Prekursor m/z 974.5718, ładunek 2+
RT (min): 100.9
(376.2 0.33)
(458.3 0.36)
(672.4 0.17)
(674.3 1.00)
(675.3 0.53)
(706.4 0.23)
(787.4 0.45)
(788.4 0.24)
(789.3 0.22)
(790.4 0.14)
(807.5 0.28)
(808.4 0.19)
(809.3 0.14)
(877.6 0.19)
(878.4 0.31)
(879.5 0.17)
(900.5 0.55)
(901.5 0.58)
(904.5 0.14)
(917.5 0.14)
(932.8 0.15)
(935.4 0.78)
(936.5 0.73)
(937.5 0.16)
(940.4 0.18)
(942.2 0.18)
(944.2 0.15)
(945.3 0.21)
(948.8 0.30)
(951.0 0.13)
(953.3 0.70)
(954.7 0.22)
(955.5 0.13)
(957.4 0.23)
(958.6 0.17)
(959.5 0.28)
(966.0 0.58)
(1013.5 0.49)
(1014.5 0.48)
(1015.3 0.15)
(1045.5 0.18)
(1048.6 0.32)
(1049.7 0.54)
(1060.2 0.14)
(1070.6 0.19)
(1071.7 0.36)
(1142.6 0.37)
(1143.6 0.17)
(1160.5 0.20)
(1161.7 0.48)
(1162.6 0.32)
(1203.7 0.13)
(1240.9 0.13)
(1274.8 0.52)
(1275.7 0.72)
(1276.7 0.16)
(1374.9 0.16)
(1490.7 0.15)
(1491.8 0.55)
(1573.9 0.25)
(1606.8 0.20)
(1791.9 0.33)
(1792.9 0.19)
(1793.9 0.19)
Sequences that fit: {"[TMT6plex]-LDTDILLGATC[Carbamidomethyl]GLK[TMT6plex]": 0.99}
PTMs: a TMT 6/10/11-plex tag on the N-terminus, carbamidomethylation on C11 and a TMT 6/10/11-plex tag on K14 | Calculated monoisotopic mass: 1947.1116 Da | Precursor error: +8.9 ppm | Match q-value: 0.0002 | Protein: Glycerol-3-phosphate phosphatase (PGP, A6NDG6) | Position in protein: 262-275 | Measured neutral mass: 1947.129 Da
Marked peaks:
376.2  y1
706.4  y4
807.5  y5
878.4  y6
935.4  y7
1048.6  y8
1161.7  y9
1274.8  y10
1490.7  y12
458.3  b2
674.3  b4
787.4  b5
900.5  b6
1013.5  b7
1070.6  b8
917.5  y7-H2O
966.0  precursor-H2O^2
675.3  b4 iso1
788.4  b5 iso1
808.4  y5 iso1
879.5  y6 iso1
1162.6  y9 iso1

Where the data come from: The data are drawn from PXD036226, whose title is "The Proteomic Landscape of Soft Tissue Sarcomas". The origin of the sample is Homo sapiens. Recorded for this sample: material: formalin-fixed paraffin-embedded tumour tissue; clinical group: soft tissue sarcoma; mixed: 10 sarcoma patient samples plus pooled reference; fraction: high-pH fraction 05. The digestion used trypsin. Instrument = Orbitrap Fusion Lumos; fragmentation = CID. Fragment masses are of low resolution, good to about 0.5 m/z.